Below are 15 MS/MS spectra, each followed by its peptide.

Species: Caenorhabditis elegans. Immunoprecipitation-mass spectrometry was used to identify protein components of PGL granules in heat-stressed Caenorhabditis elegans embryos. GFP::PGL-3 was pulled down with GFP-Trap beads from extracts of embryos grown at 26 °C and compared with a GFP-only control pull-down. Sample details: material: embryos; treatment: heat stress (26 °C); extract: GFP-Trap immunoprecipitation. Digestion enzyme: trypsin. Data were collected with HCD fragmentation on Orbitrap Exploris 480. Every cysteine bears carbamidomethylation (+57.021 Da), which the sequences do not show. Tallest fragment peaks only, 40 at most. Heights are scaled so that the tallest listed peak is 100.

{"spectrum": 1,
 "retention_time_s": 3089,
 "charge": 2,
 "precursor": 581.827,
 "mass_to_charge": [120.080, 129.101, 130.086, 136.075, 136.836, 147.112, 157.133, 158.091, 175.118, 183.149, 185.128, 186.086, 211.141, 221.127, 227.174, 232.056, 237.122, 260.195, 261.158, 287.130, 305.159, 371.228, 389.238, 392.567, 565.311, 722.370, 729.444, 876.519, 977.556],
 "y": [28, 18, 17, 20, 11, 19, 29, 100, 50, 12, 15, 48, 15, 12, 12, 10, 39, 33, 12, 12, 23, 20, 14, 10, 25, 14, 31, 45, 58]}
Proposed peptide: NATFNLLELK - 0.99
Calculated mass: 1161.6394 Da
Residues the ladder does not order: N1-A2, N5-L7
Identified fragments: 120.08 is immonium F; 129.10 is y(1)-H2O+; 130.09 is y(1)-NH3+; 147.11 is y(1)+; 158.09 is a(2)+; 186.09 is b(2)+; 227.17 is internal LL; 260.20 is y(2)+; 287.13 is b(3)+; 371.23 is y(3)-H2O+; 389.24 is y(3)+; 729.44 is y(6)+; 876.52 is y(7)+; 977.56 is y(8)+

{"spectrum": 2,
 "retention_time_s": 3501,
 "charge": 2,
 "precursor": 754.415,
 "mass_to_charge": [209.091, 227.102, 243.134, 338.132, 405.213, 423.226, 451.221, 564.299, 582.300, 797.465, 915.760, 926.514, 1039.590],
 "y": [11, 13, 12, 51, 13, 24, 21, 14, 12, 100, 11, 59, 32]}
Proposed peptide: EPELLEPLMPAIR - 0.90
Calculated mass: 1506.8116 Da
Residues the ladder does not order: E1-P2, E3-L4, P7-R13
Identified fragments: 209.09 is b(2)-H2O+; 227.10 is b(2)+; 243.13 is internal EL; 338.13 is b(3)-H2O+; 451.22 is b(4)-H2O+; 564.30 is b(5)-H2O+; 797.47 is y(7)+; 926.51 is y(8)+; 1039.59 is y(9)+

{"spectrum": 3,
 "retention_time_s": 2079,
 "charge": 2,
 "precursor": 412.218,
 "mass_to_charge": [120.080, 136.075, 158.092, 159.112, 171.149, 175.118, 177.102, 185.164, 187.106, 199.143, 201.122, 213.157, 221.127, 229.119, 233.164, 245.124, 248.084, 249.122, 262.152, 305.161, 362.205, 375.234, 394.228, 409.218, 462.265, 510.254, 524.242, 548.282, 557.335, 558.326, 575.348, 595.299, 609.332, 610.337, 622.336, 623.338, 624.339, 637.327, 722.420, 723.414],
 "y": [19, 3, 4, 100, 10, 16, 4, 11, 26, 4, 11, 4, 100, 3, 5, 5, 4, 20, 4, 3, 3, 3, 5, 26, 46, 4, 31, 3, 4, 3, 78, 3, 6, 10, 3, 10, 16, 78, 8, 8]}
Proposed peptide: VSIDYAR - 0.90
Calculated mass: 822.4236 Da
Residues the ladder does not order: V1-S2, Y5-A6
Identified fragments: 136.08 is immonium Y; 158.09 is y(1)-NH3+; 159.11 is a(2)+; 175.12 is y(1)+; 187.11 is b(2)+; 201.12 is internal SI; 229.12 is internal ID; 409.22 is y(3)+; 524.24 is y(4)+; 637.33 is y(5)+

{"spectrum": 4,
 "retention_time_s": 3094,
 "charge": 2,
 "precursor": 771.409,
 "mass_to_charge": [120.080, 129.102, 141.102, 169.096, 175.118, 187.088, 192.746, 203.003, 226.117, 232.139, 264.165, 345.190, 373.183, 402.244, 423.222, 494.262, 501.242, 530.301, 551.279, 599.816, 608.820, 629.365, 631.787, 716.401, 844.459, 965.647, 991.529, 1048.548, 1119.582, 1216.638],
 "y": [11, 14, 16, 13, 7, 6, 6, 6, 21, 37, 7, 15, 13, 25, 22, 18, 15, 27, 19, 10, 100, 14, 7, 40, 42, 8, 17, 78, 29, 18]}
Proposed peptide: [Gln->pyro-Glu]-QTLPAGFQSVQGLGR - 0.99
Calculated mass: 1540.7998 Da
Residues the ladder does not order: Q1-L3, G12-L13
Identified fragments: 120.08 is immonium F; 141.10 is internal PA-CO; 169.10 is internal PA; 175.12 is y(1)+; 226.12 is internal PAG; 232.14 is y(2)+; 373.18 is internal PAGF; 402.24 is y(4)+; 423.22 is b(4)+; 494.26 is b(5)+; 501.24 is internal PAGFQ; 530.30 is y(5)+; 551.28 is b(6)+; 599.82 is y(12)-H2O++; 608.82 is y(12)++; 629.37 is y(6)+; 716.40 is y(7)+; 844.46 is y(8)+; 991.53 is y(9)+; 1048.55 is y(10)+; 1119.58 is y(11)+; 1216.64 is y(12)+

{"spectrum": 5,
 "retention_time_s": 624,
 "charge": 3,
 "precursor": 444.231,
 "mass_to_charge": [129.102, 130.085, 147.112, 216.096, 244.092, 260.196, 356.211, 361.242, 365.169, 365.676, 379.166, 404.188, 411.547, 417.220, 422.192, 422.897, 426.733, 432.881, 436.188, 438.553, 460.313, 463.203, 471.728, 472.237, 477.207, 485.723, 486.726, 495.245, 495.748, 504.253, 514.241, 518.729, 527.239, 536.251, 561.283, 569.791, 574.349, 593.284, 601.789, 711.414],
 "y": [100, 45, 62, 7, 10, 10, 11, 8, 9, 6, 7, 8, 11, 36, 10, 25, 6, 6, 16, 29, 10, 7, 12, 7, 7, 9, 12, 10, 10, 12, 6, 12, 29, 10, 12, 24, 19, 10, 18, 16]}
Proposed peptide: KNETM[Oxidation]HNVTLK - 0.99
Calculated mass: 1329.6711 Da
Residues the ladder does not order: N2-M5
Identified fragments: 129.10 is y(1)-H2O+; 130.09 is y(1)-NH3+; 147.11 is y(1)+; 216.10 is internal NE-CO; 244.09 is internal NE; 260.20 is y(2)+; 356.21 is y(6)++; 361.24 is y(3)+; 379.17 is b(6)++; 422.90 is precursor-CH4SO+++; 436.19 is b(7)++; 438.55 is precursor-NH3+++; 460.31 is y(4)+; 477.21 is b(8)-NH3++; 485.72 is b(8)++; 527.24 is b(9)-H2O++; 536.25 is b(9)++; 569.79 is y(10)-CH4SO++; 574.35 is y(5)+; 593.28 is y(10)-NH3++; 601.79 is y(10)++; 711.41 is y(6)+

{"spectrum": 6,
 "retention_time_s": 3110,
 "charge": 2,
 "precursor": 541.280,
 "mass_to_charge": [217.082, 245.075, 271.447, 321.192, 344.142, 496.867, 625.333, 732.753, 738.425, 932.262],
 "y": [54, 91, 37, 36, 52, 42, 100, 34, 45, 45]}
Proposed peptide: DEVLPSFFK - 0.90
Calculated mass: 1080.5492 Da
Residues the ladder does not order: D1-E2, P5-K9
Identified fragments: 217.08 is a(2)+; 245.08 is b(2)+; 344.14 is b(3)+; 625.33 is y(5)+; 738.43 is y(6)+

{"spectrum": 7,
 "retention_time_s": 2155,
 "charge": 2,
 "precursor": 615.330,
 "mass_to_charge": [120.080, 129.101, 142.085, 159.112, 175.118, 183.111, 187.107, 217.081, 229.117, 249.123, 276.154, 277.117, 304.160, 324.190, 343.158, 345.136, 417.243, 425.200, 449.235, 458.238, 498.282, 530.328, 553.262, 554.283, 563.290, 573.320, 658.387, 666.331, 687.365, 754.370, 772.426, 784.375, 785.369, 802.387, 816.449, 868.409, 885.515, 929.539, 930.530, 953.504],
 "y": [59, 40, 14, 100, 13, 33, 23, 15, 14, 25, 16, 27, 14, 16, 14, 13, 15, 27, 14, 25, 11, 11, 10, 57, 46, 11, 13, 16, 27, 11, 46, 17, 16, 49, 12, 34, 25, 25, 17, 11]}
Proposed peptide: TDQLNQLIER - 0.99
Calculated mass: 1228.6412 Da
Residues the ladder does not order: T1-D2
Identified fragments: 175.12 is y(1)+; 217.08 is b(2)+; 304.16 is y(2)+; 345.14 is b(3)+; 417.24 is y(3)+; 498.28 is y(8)-H2O++; 530.33 is y(4)+; 658.39 is y(5)+; 772.43 is y(6)+; 885.52 is y(7)+

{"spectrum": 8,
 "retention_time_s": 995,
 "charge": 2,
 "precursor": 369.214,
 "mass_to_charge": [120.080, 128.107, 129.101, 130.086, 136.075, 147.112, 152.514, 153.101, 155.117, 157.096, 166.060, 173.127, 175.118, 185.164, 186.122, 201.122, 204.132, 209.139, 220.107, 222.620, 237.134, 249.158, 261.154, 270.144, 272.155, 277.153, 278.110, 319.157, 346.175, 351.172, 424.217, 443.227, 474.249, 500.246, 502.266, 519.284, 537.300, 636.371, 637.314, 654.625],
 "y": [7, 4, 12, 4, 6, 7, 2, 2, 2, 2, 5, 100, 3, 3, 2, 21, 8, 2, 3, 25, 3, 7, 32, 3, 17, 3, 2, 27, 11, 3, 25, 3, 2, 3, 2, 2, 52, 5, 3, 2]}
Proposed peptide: TVLYGGK - 0.99
Calculated mass: 736.4119 Da
Residues the ladder does not order: none
Identified fragments: 129.10 is y(1)-H2O+; 130.09 is y(1)-NH3+; 136.08 is immonium Y; 147.11 is y(1)+; 173.13 is a(2)+; 186.12 is y(2)-H2O+; 201.12 is b(2)+; 204.13 is y(2)+; 249.16 is internal LY-CO; 261.15 is y(3)+; 277.15 is internal LY; 278.11 is internal YGG; 424.22 is y(4)+; 537.30 is y(5)+; 636.37 is y(6)+

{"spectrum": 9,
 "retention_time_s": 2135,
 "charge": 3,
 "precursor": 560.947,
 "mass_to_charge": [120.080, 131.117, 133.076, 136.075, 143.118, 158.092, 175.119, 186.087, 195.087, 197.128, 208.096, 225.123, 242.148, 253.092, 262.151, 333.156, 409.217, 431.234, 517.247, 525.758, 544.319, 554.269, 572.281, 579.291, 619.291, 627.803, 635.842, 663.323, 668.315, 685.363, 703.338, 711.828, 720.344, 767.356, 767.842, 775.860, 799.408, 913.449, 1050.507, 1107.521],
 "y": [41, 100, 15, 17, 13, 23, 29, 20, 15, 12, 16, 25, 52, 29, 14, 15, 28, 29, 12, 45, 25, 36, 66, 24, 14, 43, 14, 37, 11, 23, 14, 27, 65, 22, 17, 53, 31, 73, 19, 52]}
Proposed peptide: LQNAFGHNNIYFSR - 0.99
Calculated mass: 1679.8168 Da
Residues the ladder does not order: L1-Q2
Identified fragments: 120.08 is immonium F; 136.08 is immonium Y; 158.09 is y(1)-NH3+; 175.12 is y(1)+; 186.09 is internal NA; 195.09 is internal GH; 225.12 is b(2)-NH3+; 242.15 is b(2)+; 262.15 is y(2)+; 333.16 is internal NAF; 409.22 is y(3)+; 517.25 is y(8)-NH3++; 525.76 is y(8)++; 554.27 is y(9)++; 572.28 is y(4)+; 619.29 is y(10)-NH3++; 627.80 is y(10)++; 663.32 is y(11)++; 685.36 is y(5)+; 711.83 is y(12)-NH3++; 720.34 is y(12)++; 775.86 is y(13)-NH3++; 799.41 is y(6)+; 913.45 is y(7)+; 1050.51 is y(8)+; 1107.52 is y(9)+

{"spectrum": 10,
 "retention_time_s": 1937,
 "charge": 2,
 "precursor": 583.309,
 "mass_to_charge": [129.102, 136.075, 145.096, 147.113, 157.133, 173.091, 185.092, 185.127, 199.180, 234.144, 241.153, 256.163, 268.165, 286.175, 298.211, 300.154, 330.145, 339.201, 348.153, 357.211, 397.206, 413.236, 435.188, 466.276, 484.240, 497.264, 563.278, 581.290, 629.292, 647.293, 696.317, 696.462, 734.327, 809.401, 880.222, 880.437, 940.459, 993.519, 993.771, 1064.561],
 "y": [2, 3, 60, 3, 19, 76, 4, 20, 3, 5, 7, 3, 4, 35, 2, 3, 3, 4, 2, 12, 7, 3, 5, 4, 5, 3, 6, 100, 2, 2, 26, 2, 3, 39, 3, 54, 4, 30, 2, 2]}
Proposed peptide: TALALDPSYSK - 0.99
Calculated mass: 1164.6027 Da
Residues the ladder does not order: none
Identified fragments: 129.10 is y(1)-H2O+; 136.08 is immonium Y; 145.10 is a(2)+; 147.11 is y(1)+; 157.13 is internal AL-CO; 173.09 is b(2)+; 185.09 is internal PS; 185.13 is internal AL; 234.14 is y(2)+; 256.16 is internal ALA; 268.17 is b(3)-H2O+; 286.18 is b(3)+; 298.21 is internal LAL; 300.15 is internal ALD; 330.15 is internal PSY-H2O; 339.20 is b(4)-H2O+; 348.15 is internal PSY; 357.21 is b(4)+; 397.21 is y(3)+; 413.24 is internal LALD; 435.19 is internal PSYS; 484.24 is y(4)+; 497.26 is y(9)++; 563.28 is y(5)-H2O+; 581.29 is y(5)+; 696.32 is y(6)+; 809.40 is y(7)+; 880.44 is y(8)+; 993.52 is y(9)+; 1064.56 is y(10)+

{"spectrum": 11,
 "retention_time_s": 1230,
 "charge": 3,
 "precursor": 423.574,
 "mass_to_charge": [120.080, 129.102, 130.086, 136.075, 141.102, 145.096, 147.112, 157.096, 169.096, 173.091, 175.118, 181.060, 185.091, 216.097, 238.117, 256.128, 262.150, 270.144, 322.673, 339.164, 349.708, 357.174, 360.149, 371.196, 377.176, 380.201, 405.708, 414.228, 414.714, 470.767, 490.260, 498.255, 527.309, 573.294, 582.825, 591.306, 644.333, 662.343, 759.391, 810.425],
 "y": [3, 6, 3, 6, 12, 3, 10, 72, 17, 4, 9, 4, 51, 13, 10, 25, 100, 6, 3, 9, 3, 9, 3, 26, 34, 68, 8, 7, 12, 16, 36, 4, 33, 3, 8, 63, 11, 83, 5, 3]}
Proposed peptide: SQIIEVGRPNR - 0.90
Calculated mass: 1267.6997 Da
Residues the ladder does not order: S1-Q2, V6-N10
Identified fragments: 175.12 is y(1)+; 216.10 is b(2)+; 349.71 is y(6)++; 405.71 is y(7)-NH3++; 414.23 is y(7)++; 470.77 is y(8)++; 527.31 is y(9)++; 582.83 is y(10)-NH3++; 810.43 is y(7)-NH3+

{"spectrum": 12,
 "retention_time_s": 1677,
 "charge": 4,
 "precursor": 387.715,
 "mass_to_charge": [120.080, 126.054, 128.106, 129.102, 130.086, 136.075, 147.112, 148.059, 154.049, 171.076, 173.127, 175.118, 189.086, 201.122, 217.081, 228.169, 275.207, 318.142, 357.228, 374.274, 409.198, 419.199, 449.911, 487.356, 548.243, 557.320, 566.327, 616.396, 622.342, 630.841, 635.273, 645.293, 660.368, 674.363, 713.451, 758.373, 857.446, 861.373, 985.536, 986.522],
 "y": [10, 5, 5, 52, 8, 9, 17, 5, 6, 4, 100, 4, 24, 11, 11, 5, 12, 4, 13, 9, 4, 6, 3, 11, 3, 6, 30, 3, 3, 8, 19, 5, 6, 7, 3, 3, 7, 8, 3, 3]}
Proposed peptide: SLSEFRDPELVKK - 0.99
Calculated mass: 1546.8355 Da
Residues the ladder does not order: S1-L2, F5-D7
Identified fragments: 120.08 is immonium F; 129.10 is y(1)-H2O+; 130.09 is y(1)-NH3+; 147.11 is y(1)+; 173.13 is a(2)+; 189.09 is internal SE-CO; 201.12 is b(2)+; 217.08 is internal SE; 228.17 is internal VK; 275.21 is y(2)+; 357.23 is y(6)++; 374.27 is y(3)+; 419.20 is internal FRD; 449.91 is y(11)+++; 487.36 is y(4)+; 548.24 is internal EFRD; 557.32 is y(9)-H2O++; 566.33 is y(9)++; 616.40 is y(5)+; 630.84 is y(10)++; 674.36 is y(11)++; 713.45 is y(6)+

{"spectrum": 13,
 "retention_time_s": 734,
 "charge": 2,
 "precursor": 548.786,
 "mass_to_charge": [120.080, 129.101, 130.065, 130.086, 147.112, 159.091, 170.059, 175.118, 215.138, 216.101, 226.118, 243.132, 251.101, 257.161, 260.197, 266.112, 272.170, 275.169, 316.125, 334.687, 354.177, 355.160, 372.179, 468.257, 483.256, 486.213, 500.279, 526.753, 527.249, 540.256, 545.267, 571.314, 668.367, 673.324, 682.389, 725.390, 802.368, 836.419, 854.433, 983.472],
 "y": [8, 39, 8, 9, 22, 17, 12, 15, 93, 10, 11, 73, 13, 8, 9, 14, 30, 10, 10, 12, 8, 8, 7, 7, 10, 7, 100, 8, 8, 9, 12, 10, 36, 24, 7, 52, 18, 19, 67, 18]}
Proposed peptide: LEEGPAPQQK - 0.99
Calculated mass: 1095.5560 Da
Residues the ladder does not order: P7-Q8
Identified fragments: 129.10 is y(1)-H2O+; 130.09 is y(1)-NH3+; 147.11 is y(1)+; 215.14 is a(2)+; 226.12 is internal PQ; 243.13 is b(2)+; 257.16 is y(2)-H2O+; 275.17 is y(2)+; 334.69 is y(6)++; 354.18 is internal PQQ; 355.16 is internal EGPA; 483.26 is y(4)-NH3+; 500.28 is y(4)+; 571.31 is y(5)+; 668.37 is y(6)+; 725.39 is y(7)+; 836.42 is y(8)-H2O+; 854.43 is y(8)+; 983.47 is y(9)+

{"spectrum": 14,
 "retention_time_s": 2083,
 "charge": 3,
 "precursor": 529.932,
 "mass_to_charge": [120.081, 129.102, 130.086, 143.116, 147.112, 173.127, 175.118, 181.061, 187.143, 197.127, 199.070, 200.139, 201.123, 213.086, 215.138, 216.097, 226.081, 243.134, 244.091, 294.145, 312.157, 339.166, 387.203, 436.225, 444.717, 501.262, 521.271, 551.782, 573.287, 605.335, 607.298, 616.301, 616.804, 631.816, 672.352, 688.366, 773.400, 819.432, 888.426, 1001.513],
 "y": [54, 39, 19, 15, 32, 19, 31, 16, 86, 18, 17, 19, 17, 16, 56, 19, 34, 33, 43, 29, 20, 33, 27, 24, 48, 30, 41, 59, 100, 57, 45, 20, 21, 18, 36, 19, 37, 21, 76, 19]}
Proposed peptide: ENLETLDTVHNFR - 0.99
Calculated mass: 1586.7689 Da
Residues the ladder does not order: E1-N2, N11-F12
Identified fragments: 120.08 is immonium F; 173.13 is internal TV-CO; 175.12 is y(1)+; 187.14 is internal TL-CO; 197.13 is internal TL-H2O; 201.12 is internal TV; 215.14 is internal TL; 216.10 is a(2)+; 226.08 is b(2)-H2O+; 243.13 is internal LE; 244.09 is b(2)+; 339.17 is b(3)-H2O+; 387.20 is y(6)++; 436.23 is y(3)+; 444.72 is y(7)++; 501.26 is y(8)++; 551.78 is y(9)++; 573.29 is y(4)+; 607.30 is y(10)-H2O++; 616.30 is y(10)++; 616.80 is y(10)++ 13C; 672.35 is y(5)+; 773.40 is y(6)+; 888.43 is y(7)+; 1001.51 is y(8)+

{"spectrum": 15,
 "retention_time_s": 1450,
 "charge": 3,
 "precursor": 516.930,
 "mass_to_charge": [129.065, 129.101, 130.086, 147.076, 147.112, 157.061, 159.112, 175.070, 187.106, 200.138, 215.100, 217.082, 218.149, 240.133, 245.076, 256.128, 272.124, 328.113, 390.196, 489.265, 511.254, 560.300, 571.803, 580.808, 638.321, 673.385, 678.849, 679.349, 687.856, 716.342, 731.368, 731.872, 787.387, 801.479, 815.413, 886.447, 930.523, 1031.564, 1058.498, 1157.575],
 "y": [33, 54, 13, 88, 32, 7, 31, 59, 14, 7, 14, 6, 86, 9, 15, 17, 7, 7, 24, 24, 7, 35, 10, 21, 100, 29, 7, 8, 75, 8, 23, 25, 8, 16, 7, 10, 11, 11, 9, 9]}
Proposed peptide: SSVDETEKLAVGDAK - 0.99
Calculated mass: 1547.7679 Da
Residues the ladder does not order: G12-D13
Identified fragments: 129.10 is y(1)-H2O+; 130.09 is y(1)-NH3+; 147.08 is a(2)+; 147.11 is y(1)+; 157.06 is b(2)-H2O+; 159.11 is internal SV-CO; 175.07 is b(2)+; 187.11 is internal SV; 200.14 is y(2)-H2O+; 215.10 is internal VD; 217.08 is internal DE-CO; 218.15 is y(2)+; 245.08 is internal DE; 256.13 is b(3)-H2O+; 272.12 is internal VGD; 390.20 is y(4)+; 489.27 is y(5)+; 511.25 is precursor-NH3+++; 560.30 is y(6)+; 571.80 is y(11)-H2O++; 580.81 is y(11)++; 638.32 is y(12)++; 673.39 is y(7)+; 678.85 is y(13)-H2O++; 679.35 is y(13)-H2O++ 13C; 687.86 is y(13)++; 731.37 is y(14)++; 731.87 is y(14)++ 13C; 801.48 is y(8)+; 930.52 is y(9)+; 1031.56 is y(10)+